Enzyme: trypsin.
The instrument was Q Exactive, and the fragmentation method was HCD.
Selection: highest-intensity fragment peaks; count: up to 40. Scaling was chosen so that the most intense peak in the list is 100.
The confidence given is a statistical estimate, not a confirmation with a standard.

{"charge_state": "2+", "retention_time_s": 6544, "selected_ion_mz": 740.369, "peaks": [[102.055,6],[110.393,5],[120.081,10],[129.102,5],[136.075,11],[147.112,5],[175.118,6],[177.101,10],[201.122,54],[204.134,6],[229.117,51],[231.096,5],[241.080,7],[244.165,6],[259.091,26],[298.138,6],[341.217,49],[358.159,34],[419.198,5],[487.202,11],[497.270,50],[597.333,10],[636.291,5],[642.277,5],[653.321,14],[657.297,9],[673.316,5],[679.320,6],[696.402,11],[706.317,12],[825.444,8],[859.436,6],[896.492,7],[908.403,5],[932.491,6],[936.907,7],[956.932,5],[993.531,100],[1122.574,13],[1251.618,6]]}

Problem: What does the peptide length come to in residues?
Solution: Length: 13 residues.

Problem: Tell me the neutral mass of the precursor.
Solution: Using (m/z − 1.00728) × 2, the mass is 1478.723 Da.

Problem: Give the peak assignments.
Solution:
147.112 → y1
244.165 → y2
341.217 → y3
597.333 → y5
696.402 → y6
825.444 → y7
993.531 → y9
497.270 → y9^2+
1122.574 → y10
1251.618 → y11
229.117 → b2
358.159 → b3
487.202 → b4
129.102 → y1-H2O
201.122 → a2
231.096 → EE-CO internal
241.080 → EE-H2O internal
259.091 → EE internal
298.138 → EPA internal
653.321 → PAEVQQ internal
102.055 → Imm-E

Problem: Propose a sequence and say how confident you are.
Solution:
  DLEEPAEVQQPPK - almost certain

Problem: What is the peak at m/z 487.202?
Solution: The m/z 487.202 peak is b4, meaning the first 4 residues (DLEE), charge 1+.